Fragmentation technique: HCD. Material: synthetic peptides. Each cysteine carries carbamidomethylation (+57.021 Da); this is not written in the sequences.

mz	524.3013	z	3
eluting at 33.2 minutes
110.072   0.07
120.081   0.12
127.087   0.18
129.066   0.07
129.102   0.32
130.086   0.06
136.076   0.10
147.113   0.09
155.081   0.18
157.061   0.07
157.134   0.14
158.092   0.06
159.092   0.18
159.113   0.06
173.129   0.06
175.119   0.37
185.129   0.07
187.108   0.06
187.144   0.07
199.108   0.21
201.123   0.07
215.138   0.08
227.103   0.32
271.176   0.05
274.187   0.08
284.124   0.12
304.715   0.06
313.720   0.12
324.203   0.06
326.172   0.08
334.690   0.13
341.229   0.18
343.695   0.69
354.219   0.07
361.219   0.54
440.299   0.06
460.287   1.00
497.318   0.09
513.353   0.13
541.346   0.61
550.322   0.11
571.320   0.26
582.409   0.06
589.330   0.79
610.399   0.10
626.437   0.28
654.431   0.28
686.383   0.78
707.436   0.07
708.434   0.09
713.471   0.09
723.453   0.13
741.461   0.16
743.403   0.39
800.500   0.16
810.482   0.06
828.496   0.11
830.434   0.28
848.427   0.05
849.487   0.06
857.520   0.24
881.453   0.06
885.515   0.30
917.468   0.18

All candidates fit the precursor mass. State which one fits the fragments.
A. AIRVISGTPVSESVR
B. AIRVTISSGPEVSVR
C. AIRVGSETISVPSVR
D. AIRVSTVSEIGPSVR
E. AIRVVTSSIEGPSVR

AIRVTISSGPEVSVR, labeled B. Matches among the b and y ions: 6 for A, 19 for B, 7 for C, 6 for D and 6 for E.

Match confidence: firm
Assigned peaks:
127.087 internal-GP-28
155.081 internal-GP
157.134 a2
158.092 y1-17
159.113 internal-VS-28
173.129 internal-VT-28
175.119 y1
185.129 b2
187.108 internal-VS
187.144 internal-TI-28
199.108 internal-PE-28
201.123 internal-VT
215.138 internal-TI
227.103 internal-PE
271.176 b5^2
274.187 y2
284.124 internal-GPE
324.203 b3-17
326.172 internal-PEV
334.690 y6-18^2
341.229 b3
343.695 y6^2
361.219 y3
440.299 b4
460.287 y4
513.353 a5
541.346 b5
571.320 y5-18
589.330 y5
626.437 a6
654.431 b6
686.383 y6
713.471 a7
723.453 b7-18
741.461 b7
743.403 y7
800.500 a8
810.482 b8-18
828.496 b8
830.434 y8
857.520 a9
885.515 b9
917.468 y9